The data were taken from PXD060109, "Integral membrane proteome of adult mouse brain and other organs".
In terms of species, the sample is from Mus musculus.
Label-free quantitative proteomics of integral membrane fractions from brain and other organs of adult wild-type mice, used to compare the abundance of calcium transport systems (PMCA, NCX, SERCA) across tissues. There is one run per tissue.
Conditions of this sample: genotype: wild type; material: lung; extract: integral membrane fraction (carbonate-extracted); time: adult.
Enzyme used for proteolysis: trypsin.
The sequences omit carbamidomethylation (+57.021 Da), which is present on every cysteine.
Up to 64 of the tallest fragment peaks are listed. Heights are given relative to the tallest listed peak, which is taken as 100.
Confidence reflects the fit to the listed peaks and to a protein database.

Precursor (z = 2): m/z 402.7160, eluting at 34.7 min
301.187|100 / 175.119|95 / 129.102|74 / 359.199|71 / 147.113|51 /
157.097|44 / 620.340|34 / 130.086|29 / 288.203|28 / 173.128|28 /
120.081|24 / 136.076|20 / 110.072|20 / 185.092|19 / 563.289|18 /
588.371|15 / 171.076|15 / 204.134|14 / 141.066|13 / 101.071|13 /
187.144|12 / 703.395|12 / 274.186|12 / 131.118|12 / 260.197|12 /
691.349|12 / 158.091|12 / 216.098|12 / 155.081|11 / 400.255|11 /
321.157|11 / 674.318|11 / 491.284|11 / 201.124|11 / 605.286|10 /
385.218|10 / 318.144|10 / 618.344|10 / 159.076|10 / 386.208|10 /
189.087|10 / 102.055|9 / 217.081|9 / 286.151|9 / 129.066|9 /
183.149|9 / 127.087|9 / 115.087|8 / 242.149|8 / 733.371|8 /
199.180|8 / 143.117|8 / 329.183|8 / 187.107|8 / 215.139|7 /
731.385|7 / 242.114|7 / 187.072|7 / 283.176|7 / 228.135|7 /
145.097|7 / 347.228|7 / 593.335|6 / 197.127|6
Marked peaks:
147.113	y1
204.134	y2
301.187	y3
400.255	y4
620.340	y6
359.199	y7²⁺
185.092	b2
242.114	b3
129.102	y1-H2O
130.086	y1-NH3
187.107	y2-NH3
283.176	y3-H2O
157.097	a2
318.144	PGY internal
136.076	imm Y
Putative peptide: SPGYVPGK [99%]
Molecular formula: C37H57N9O11
Mass error: -0.4 ppm
Species: Mus musculus
Neutral mass: 803.417 Da
Residues whose order the peaks leave open: none